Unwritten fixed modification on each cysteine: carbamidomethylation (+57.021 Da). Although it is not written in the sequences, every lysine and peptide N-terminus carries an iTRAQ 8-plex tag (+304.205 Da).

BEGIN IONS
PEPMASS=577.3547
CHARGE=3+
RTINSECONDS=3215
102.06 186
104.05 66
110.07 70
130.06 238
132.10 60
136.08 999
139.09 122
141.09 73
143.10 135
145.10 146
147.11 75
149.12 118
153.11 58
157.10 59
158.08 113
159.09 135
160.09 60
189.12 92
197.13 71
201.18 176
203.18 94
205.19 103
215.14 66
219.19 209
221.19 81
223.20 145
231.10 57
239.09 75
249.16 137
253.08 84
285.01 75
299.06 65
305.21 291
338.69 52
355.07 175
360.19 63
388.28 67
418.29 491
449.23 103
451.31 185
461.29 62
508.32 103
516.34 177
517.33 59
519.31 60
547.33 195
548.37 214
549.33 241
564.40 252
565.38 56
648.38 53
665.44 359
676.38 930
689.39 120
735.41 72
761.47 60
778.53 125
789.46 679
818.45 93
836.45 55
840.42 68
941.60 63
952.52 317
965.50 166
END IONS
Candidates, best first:
1. LEEIYITKL 99%
Molecular formula: C67[13C]14H136N16[15N]2O22 | Calculated mass: 1729.0487 Da | Bond coverage: 8 of 8 | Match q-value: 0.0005 | From protein: beta-N-acetylhexosaminidase (C7M84_019218, A0A3R7LU22) | Location: 280-288 | Species: Penaeus vannamei
Explained peaks: 102.06 imm(E); 132.10 y1; 136.08 imm(Y); 197.13 internal-IT-H2O; 215.14 internal-IT; 418.29 b1; 547.33 b2; 564.40 y2; 648.38 a3; 665.44 y3; 676.38 b3; 761.47 a4; 778.53 y4; 789.46 b4; 941.60 y5; 952.52 b5

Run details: The sample originates from Penaeus vannamei. Proteins were cut into peptides with trypsin. Spectrometer: Q Exactive HF.